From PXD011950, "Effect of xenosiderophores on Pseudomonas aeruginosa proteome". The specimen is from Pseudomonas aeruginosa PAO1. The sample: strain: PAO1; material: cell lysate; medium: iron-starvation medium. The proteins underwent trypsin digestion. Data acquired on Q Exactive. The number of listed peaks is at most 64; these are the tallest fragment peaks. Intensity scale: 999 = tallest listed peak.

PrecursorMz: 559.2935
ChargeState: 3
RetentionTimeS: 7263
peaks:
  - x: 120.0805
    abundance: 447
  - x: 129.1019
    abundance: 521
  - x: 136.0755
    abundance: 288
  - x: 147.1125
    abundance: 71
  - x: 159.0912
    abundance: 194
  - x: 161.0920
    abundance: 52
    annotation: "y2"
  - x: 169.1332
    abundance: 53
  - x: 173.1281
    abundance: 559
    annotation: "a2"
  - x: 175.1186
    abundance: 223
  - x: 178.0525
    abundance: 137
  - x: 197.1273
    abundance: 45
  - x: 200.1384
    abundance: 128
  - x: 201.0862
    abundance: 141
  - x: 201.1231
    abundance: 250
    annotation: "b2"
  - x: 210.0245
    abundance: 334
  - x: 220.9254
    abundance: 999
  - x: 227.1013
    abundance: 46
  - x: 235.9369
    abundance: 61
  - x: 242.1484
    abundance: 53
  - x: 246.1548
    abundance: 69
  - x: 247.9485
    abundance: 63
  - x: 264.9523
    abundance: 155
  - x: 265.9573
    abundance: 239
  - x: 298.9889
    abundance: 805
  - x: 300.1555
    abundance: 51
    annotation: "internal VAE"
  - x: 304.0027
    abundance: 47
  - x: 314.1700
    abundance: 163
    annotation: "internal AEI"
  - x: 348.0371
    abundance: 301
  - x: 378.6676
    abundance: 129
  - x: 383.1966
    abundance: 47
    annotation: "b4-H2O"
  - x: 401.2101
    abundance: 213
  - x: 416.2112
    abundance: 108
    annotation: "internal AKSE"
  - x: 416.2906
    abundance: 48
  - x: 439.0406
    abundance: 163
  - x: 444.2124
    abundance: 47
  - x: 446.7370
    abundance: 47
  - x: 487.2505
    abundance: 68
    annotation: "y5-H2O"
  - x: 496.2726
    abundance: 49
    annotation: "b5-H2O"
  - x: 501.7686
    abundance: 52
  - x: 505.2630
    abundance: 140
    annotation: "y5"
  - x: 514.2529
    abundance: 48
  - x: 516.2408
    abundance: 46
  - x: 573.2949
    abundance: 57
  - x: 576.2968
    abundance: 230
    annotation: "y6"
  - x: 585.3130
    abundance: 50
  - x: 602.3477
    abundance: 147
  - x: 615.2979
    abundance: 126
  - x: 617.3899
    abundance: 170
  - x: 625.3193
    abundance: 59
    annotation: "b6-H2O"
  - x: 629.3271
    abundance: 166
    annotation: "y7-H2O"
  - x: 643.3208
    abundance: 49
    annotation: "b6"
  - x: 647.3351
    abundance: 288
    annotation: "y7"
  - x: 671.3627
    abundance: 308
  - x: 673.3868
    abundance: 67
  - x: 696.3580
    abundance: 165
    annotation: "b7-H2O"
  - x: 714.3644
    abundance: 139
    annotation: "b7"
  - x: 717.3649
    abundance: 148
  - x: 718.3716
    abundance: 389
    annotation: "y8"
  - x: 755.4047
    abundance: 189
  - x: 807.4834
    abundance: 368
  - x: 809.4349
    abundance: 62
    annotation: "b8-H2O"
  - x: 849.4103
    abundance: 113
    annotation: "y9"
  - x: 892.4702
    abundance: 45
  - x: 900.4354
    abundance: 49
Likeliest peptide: TVAEIEALMAAAKSEAA
Confidence in the match: near certain
Alternative assignments: -
Cleavages seen: 9 of 16
Organism: Pseudomonas aeruginosa
Neutral mass: 1674.859 Da
Residues the ladder does not order: T1-V2, A3-E6, K13-E15